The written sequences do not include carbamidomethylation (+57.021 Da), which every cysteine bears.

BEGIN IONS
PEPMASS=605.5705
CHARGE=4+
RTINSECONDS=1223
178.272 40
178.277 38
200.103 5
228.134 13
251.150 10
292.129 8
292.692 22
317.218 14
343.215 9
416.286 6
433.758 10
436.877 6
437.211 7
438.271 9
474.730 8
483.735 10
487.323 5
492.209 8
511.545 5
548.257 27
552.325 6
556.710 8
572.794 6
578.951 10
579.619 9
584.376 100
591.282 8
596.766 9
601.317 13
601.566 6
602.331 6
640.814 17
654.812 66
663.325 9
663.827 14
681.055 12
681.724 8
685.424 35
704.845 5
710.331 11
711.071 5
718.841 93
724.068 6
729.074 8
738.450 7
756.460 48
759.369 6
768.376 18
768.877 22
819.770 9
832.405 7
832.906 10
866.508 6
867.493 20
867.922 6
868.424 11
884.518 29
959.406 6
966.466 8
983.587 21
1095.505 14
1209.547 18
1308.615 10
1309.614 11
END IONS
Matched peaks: [(317.218, "y2 +K[Acetyl]K"), (416.286, "y3 +V"), (487.323, "y4 +A"), (584.376, "y5 +P"), (292.692, "y5(2+)"), (685.424, "y6 +T"), (343.215, "y6(2+)"), (756.460, "y7 +A"), (884.518, "y8 +Q"), (983.587, "y9 +V"), (251.150, "b2 +LH"), (966.466, "b8"), (483.735, "b8(2+)"), (1095.505, "b9 +E"), (548.257, "b9(2+)"), (1209.547, "b10 +N"), (1308.615, "b11 +V"), (654.812, "b11(2+)"), (436.877, "b11(3+)"), (718.841, "b12(2+) +Q"), (768.376, "b13(2+) +V"), (832.405, "b14(2+) +Q"), (867.922, "b15(2+) +A"), (578.951, "b15(3+)"), (738.450, "y7-18"), (866.508, "y8-18"), (867.493, "y8-17"), (433.758, "y8-18(2+)"), (474.730, "b8-18(2+)"), (596.766, "b10-17(2+)"), (710.331, "b12-17(2+)"), (759.369, "b13-18(2+)"), (601.317, "p-17(4+)"), (200.103, "int. QA"), (228.134, "int. VQ"), (438.271, "int. PAVK[Acetyl]"), (437.211, "b11(3+) M+1"), (601.566, "p-17(4+) M+1"), (768.877, "b13(2+) M+1"), (832.906, "b14(2+) M+1"), (868.424, "b15(2+) M+1"), (1309.614, "b11 M+1")]
Possible sequences:
#1 LHERVDSEENVQVQATPAVK[Acetyl]K [90%]
Modified residues: acetylation on K20; Molecular formula: C103H171N31O36; Mass error: +1.1 ppm; Intensity explained: 76%; Bonds covered: 13 of 20; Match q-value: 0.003; Neutral mass: 2418.253 Da; Order not shown by the fragments: L1-H2, E3-E8, K20-K21

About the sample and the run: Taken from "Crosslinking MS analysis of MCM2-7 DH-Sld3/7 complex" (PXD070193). The sample analysed here came from Saccharomyces cerevisiae. Crosslinking mass spectrometry was used to check the 3D organisation of the phosphorylated MCM2-7 double hexamer bound to Sld3-Sld7, especially the flexible Sld3/7 regions, in support of cryo-EM models. A single BS3-crosslinked preparation was digested and fractionated by size exclusion chromatography, and each fraction was analysed by LC-MS/MS, with some fractions injected twice. Conditions of this sample: run type: fraction series; material: purified MCM2-7 double hexamer-Sld3/Sld7 protein complex; treatment: BS3 crosslinking; dose: 5 mM BS3; extract: tryptic peptides, size exclusion enriched crosslinked peptides; fraction: SEC fraction 8. Enzyme: trypsin. MS/MS acquired on Orbitrap Fusion Lumos.